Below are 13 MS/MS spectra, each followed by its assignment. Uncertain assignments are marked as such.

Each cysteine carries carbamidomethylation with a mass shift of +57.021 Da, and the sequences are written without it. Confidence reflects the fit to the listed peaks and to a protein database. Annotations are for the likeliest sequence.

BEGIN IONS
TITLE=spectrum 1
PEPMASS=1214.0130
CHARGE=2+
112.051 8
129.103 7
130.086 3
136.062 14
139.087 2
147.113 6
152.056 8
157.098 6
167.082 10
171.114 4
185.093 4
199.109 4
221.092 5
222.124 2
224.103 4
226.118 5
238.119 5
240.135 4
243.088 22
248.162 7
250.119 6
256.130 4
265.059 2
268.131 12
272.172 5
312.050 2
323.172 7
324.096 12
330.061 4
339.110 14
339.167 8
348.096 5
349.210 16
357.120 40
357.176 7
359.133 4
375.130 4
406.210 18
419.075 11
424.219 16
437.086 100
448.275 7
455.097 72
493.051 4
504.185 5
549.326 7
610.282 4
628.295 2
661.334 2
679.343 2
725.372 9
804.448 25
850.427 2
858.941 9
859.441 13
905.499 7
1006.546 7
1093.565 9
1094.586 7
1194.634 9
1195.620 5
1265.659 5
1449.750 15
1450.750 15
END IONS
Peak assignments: nothing assigned
Interpretation: none found
Precursor neutral mass: 2426.011 Da

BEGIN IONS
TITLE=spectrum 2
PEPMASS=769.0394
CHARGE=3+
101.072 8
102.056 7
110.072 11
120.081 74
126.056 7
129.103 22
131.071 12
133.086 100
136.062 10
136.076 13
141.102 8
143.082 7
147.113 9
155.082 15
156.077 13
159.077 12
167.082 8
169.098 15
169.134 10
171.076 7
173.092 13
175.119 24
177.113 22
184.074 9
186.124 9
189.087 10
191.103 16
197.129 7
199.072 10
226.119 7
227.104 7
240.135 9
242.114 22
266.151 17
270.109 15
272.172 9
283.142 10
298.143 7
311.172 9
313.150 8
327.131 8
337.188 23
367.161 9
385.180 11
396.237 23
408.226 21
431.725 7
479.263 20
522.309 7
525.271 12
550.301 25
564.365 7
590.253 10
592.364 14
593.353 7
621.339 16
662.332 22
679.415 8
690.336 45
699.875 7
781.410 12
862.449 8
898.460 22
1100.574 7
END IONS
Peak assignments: nothing assigned
Interpretation: no confident match
Precursor neutral mass: 2304.096 Da

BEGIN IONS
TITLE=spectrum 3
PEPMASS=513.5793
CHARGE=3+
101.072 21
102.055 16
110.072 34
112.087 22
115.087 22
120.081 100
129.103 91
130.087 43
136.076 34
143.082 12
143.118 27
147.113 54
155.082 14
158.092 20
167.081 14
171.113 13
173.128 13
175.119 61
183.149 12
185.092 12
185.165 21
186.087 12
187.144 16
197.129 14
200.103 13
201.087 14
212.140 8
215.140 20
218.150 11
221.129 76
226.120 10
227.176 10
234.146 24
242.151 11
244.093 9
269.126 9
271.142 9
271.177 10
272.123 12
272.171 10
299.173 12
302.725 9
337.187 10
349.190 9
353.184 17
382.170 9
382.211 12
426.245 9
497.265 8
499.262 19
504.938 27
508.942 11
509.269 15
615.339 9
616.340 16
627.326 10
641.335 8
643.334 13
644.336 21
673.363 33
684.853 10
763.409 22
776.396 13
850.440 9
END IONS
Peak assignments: nothing assigned
Interpretation: no confident match
Precursor neutral mass: 1537.716 Da

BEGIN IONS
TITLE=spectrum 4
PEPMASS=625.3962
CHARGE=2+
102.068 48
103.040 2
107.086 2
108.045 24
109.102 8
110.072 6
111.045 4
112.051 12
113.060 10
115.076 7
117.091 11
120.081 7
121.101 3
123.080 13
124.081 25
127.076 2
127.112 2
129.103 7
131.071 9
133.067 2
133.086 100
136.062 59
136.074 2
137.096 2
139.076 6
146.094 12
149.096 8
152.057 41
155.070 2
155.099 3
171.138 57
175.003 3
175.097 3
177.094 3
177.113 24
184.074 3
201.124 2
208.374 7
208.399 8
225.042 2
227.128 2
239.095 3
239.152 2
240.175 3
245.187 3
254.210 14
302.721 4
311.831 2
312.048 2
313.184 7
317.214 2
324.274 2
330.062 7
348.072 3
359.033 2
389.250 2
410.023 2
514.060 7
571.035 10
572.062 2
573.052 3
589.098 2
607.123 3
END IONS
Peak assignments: 110.072 = immonium H
Interpretation: KLVHLSRQIR (prob. 60%); or something unlisted (prob. 40%)
Precursor neutral mass: 1248.778 Da

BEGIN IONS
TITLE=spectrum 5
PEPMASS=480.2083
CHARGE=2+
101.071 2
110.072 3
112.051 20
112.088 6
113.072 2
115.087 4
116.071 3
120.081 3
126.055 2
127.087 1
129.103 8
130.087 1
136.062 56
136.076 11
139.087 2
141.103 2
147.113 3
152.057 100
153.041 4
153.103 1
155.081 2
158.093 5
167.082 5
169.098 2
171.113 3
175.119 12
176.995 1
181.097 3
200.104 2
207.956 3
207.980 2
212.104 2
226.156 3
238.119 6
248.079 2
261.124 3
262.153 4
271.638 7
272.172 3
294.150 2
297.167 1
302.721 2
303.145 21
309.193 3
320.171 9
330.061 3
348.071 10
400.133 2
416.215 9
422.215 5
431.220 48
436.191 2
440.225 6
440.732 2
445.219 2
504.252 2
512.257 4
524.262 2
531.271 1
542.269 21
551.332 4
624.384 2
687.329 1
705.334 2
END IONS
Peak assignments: 175.119 = y1, 262.153 = y2, 320.171 = b2, 531.271 = b5, 158.093 = y1-NH3, 445.219 = y5-H3PO4, 542.269 = y6-H3PO4, 271.638 = y6-H3PO4++, 303.145 = b2-NH3, 687.329 = b7-H3PO4, 431.220 = prec-H3PO4++, 212.104 = PGG internal, 112.088 = immonium R-NH3, 136.076 = immonium Y
Interpretation: YRPGGS[Phospho]SR (prob. 80%); or YRPGGSS[Phospho]R (prob. 10%); or something unlisted (prob. 10%)
Localization is not certain.
Protein's organism: Neurospora crassa; Precursor neutral mass: 958.402 Da

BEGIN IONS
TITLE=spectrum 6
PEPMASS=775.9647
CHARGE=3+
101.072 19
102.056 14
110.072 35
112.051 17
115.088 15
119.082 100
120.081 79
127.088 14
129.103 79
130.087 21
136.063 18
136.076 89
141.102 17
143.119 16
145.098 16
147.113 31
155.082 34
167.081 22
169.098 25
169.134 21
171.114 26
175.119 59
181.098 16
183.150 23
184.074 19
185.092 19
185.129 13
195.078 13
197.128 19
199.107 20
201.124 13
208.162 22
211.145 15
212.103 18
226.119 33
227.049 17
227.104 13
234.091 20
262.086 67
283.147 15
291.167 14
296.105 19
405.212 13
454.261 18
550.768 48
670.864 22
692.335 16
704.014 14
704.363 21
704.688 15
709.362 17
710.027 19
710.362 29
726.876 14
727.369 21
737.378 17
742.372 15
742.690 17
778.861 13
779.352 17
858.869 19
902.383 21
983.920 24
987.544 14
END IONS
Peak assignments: 147.113 = y1, 291.167 = y3, 405.212 = y4, 262.086 = b2, 129.103 = y1-H2O, 130.087 = y1-NH3, 778.861 = y15-H3PO4++, 858.869 = y16-H3PO4++, 902.383 = y17-H3PO4++, 983.920 = y18-H3PO4++, 234.091 = a2, 110.072 = immonium H, 136.076 = immonium Y
Interpretation: TCYSCGGIGHMS[Phospho]RDCVNGSK (prob. 65%); or something unlisted (prob. 35%)
Precursor neutral mass: 2324.872 Da

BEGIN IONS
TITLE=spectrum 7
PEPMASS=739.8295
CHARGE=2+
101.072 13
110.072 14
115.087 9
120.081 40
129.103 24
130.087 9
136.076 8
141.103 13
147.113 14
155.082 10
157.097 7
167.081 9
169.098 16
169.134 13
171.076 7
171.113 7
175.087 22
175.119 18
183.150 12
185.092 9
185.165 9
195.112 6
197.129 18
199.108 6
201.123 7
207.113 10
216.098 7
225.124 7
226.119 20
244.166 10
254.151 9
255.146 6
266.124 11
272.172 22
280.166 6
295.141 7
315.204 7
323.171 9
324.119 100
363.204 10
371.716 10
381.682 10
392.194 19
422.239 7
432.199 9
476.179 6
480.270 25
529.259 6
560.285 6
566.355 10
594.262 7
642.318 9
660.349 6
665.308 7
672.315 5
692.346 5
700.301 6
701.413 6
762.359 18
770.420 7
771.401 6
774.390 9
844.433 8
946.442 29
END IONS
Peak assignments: 175.119 = y1, 272.172 = y2, 226.119 = b2, 255.146 = y2-NH3, 295.141 = b3-H2O, 392.194 = b4-H2O, 101.072 = a1
Interpretation: QPSPLPS[Phospho]PRS[Phospho]PR (prob. 40%); or QPS[Phospho]PLPSPRS[Phospho]PR (prob. 25%); or something unlisted (prob. 35%)
Localization is not certain.
Precursor neutral mass: 1477.644 Da

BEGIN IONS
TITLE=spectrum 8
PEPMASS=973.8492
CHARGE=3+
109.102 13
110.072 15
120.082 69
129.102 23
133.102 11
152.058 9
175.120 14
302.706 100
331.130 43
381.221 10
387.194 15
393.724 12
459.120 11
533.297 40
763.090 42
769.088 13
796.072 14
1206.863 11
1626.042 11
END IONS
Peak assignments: nothing assigned
Interpretation: unknown
Precursor neutral mass: 2918.526 Da

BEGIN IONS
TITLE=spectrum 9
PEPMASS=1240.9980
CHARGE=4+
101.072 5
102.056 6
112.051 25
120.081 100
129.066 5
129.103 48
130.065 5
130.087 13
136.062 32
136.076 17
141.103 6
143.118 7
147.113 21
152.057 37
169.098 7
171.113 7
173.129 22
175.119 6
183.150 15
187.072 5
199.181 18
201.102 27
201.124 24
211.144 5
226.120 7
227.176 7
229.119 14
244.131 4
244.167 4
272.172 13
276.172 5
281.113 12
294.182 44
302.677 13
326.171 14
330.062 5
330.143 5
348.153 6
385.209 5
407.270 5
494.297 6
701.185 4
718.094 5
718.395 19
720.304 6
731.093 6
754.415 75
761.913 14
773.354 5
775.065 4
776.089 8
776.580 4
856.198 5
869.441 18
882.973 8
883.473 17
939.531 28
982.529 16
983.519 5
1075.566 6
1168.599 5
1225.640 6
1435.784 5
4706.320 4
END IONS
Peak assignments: nothing assigned
Interpretation: no peptide assigned
Precursor neutral mass: 4959.963 Da

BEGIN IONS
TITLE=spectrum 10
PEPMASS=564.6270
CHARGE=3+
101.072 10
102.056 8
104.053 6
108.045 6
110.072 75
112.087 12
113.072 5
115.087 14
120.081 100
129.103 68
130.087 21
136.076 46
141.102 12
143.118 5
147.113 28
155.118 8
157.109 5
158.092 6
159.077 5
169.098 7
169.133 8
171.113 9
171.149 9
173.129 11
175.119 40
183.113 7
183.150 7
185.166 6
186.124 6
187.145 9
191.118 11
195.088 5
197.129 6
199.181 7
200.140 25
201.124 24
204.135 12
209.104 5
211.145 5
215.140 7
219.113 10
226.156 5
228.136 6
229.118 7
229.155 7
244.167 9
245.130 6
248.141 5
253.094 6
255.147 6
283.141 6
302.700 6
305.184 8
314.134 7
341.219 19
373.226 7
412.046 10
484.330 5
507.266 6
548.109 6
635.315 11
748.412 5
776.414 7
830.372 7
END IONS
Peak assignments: 147.113 = y1, 204.135 = y2, 305.184 = y3, 507.266 = y5, 635.315 = y7, 748.412 = y8, 228.136 = b3, 830.372 = b9, 130.087 = y1-NH3, 186.124 = y2-H2O, 245.130 = y5-H2O++, 129.103 = a2, 200.140 = a3, 104.053 = immonium M, 110.072 = immonium H, 136.076 = immonium Y
Interpretation: GVAHSTGGYLLGAAMTGK picked at isotope +1 (prob. 75%); or something unlisted (prob. 25%)
Precursor neutral mass: 1690.859 Da (M+1 peak)

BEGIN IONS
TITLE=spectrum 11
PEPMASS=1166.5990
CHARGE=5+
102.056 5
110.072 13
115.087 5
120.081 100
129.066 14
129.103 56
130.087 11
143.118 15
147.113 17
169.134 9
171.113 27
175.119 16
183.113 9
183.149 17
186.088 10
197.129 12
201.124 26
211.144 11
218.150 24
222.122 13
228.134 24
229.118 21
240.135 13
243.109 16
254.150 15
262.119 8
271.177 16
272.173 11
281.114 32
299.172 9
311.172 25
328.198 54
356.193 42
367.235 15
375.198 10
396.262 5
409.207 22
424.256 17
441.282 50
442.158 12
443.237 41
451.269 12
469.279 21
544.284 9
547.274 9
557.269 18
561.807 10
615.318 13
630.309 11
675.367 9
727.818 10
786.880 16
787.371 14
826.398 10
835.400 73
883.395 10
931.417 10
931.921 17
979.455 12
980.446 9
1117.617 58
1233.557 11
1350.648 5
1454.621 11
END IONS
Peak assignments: nothing assigned
Interpretation: not identified
Precursor neutral mass: 5827.959 Da

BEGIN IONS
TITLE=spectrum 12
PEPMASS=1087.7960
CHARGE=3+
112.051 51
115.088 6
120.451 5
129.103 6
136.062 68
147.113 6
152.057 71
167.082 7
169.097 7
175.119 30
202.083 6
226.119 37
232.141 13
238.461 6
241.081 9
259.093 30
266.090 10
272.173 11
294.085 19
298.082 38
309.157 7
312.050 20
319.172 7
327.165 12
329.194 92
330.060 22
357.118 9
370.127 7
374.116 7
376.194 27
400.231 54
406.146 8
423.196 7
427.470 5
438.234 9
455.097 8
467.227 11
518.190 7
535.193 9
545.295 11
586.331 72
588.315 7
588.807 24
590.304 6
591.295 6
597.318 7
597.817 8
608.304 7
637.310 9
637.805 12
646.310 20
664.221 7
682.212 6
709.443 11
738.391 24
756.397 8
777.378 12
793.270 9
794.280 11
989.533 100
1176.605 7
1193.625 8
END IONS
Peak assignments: nothing assigned
Interpretation: not identified
Precursor neutral mass: 3260.366 Da

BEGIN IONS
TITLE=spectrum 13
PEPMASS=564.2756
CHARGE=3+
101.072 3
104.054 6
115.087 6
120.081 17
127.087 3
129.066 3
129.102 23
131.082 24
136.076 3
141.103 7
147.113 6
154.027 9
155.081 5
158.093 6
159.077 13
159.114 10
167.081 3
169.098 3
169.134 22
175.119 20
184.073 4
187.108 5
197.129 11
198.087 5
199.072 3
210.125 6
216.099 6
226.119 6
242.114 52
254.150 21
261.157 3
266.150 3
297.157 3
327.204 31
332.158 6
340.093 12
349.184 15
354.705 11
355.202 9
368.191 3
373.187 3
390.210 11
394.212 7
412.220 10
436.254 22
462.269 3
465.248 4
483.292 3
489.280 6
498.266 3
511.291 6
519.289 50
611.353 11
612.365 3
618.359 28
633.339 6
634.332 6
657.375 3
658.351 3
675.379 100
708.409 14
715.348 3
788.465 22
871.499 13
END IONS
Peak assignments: nothing assigned
Interpretation: none found
Precursor neutral mass: 1689.805 Da

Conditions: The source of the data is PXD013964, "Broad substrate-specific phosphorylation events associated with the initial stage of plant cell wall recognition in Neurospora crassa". The sample comes from Neurospora crassa. The peptides result from digestion with trypsin. The measurements were made on Q Exactive.